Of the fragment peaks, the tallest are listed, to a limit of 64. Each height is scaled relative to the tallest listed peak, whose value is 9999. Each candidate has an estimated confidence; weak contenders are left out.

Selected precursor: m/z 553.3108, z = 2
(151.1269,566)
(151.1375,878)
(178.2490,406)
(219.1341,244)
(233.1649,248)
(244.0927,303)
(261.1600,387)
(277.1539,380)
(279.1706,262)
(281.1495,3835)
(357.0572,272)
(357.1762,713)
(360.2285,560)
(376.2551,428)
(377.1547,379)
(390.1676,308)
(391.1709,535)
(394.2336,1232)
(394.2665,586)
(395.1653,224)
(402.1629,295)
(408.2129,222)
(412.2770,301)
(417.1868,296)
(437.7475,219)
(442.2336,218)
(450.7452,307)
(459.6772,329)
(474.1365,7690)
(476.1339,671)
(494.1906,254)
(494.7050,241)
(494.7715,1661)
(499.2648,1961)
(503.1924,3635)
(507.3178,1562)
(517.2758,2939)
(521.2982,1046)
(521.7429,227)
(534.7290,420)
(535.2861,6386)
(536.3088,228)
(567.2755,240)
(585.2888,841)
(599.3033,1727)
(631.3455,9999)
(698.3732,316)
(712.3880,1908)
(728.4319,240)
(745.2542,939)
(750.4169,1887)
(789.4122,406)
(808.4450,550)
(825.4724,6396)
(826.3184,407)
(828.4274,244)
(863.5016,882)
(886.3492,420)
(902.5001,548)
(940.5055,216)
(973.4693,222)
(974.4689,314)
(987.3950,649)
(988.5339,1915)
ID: NLEEILIYV [98%]
Modified residues: none
Formula: C52H84N10O16
Precursor error: +0.3 ppm
Matched intensity: 26%
Cleavages seen: 5 of 8
Protein match: Schlafen family member 5 (SLFN5, Q08AF3)
Interpreted peaks: 281.1495 -> y2, 357.1762 -> b3, 394.2336 -> y3, 507.3178 -> y4, 599.3033 -> b5, 712.3880 -> b6, 808.4450 -> b7-NH3, 825.4724 -> b7, 988.5339 -> b8

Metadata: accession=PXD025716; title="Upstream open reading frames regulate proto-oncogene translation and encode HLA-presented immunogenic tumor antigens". The sample under study is from Homo sapiens. Measurement was carried out with no protease digestion. Dissociation method: CID.